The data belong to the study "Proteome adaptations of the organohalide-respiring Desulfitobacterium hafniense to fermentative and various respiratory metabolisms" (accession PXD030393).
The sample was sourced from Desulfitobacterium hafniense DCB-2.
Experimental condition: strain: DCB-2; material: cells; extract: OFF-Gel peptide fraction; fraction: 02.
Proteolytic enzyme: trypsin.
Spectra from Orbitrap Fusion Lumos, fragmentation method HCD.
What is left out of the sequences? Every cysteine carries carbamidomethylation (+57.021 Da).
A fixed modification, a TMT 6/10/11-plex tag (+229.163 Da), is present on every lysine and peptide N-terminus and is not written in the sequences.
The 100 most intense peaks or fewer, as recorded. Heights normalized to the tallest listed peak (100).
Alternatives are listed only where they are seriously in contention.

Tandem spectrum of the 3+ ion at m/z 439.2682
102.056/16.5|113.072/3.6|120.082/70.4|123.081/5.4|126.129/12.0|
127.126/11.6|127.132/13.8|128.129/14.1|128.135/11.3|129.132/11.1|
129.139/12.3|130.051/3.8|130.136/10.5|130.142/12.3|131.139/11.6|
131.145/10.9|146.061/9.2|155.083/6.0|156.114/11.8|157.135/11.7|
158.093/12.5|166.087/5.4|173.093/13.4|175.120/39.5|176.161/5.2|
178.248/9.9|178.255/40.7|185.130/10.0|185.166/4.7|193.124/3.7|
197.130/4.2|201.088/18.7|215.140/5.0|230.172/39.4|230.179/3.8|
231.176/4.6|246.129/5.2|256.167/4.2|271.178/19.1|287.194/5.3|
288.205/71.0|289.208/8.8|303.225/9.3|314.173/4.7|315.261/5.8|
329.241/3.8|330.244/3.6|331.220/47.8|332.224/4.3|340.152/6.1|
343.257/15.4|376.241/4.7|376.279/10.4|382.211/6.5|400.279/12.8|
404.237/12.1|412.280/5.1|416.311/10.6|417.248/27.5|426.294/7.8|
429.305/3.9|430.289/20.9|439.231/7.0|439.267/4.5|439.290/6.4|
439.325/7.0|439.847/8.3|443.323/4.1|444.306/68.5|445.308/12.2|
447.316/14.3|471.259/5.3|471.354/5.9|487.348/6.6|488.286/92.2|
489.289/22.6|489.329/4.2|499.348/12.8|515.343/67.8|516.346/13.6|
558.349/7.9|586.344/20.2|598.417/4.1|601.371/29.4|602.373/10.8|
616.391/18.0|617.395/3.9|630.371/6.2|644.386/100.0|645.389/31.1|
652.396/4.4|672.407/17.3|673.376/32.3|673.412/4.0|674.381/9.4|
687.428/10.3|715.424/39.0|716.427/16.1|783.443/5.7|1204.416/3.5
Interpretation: TIAEALAELR 99%
Error: +8.9 ppm
Matched intensity: 70%
Backbone bonds with an ion: 9 of 9
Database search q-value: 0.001
Protein match: Acetyl-coenzyme A carboxylase carboxyl transferase subunit alpha (accA, B8FTK8)
Protein positions: 285-294
Measured neutral mass: 1314.783 Da
Residues the ladder does not order: none
Annotated peaks: 644.386 [b4] | 488.286 [y4] | 288.205 [y2] | 444.306 [b2] | 515.343 [b3] | 331.220 [b1] | 175.120 [y1] | 230.172 [whole tag] | 715.424 [b5] | 645.389 [b4 iso1] | 601.371 [y5] | 417.248 [y3] | 489.289 [y4 iso1] | 271.178 [y2-17] | 201.088 [internal-AE] | 616.391 [a4] | 672.407 [y6] | 102.056 [imm. E] | 716.427 [b5 iso1] | 128.129 [tag reporter] | 127.132 [tag reporter] | 516.346 [b3 iso1] | 173.093 [internal-AE-28] | 158.093 [y1-17] | 129.139 [tag reporter] | 130.142 [tag reporter] | 445.308 [b2 iso1] | 126.129 [tag reporter] | 157.135 [internal-IA-28] | 127.126 [tag reporter] | 131.139 [tag reporter] | 128.135 [tag reporter] | 129.132 [tag reporter] | 131.145 [tag reporter] | 602.373 [y5 iso1] | 416.311 [a2] | 130.136 [tag reporter] | 687.428 [a5] | 185.130 [internal-IA] | 303.225 [a1] | 289.208 [y2 iso1] | 426.294 [b2-18] | 487.348 [a3] | 783.443 [y7-18] | 471.259 [y4-17] | 314.173 [internal-IAE] | 231.176 [whole tag iso1] | 439.267 [p^3] | 332.224 [b1 iso1] | 256.167 [internal-ALA] | 673.412 [y6 iso1] | 617.395 [a4 iso1]